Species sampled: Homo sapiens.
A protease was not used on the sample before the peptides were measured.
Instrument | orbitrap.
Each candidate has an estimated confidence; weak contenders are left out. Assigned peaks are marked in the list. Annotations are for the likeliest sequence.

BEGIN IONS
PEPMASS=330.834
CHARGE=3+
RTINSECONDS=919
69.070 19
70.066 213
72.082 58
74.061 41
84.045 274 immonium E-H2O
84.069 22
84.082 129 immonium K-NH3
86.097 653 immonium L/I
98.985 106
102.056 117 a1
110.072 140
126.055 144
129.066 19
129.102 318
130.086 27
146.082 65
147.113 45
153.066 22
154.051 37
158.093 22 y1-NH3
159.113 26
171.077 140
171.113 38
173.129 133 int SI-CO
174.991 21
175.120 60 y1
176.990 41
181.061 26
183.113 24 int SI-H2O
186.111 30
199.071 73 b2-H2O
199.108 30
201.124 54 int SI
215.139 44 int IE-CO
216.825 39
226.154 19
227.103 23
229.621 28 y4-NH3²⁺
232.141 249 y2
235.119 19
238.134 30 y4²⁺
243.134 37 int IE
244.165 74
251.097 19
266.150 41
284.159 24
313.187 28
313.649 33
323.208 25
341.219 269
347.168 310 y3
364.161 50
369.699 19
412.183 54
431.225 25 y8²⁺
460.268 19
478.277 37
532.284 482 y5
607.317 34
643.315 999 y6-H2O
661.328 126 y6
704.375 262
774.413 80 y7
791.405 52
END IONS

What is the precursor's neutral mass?
It comes to 989.480 Da, via (m/z − 1.00728) × 3.

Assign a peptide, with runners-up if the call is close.
ESIEGKDGR
Estimated probability: 99%

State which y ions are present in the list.
y1, y2, y3, y4, y5, y6, y7 and y8.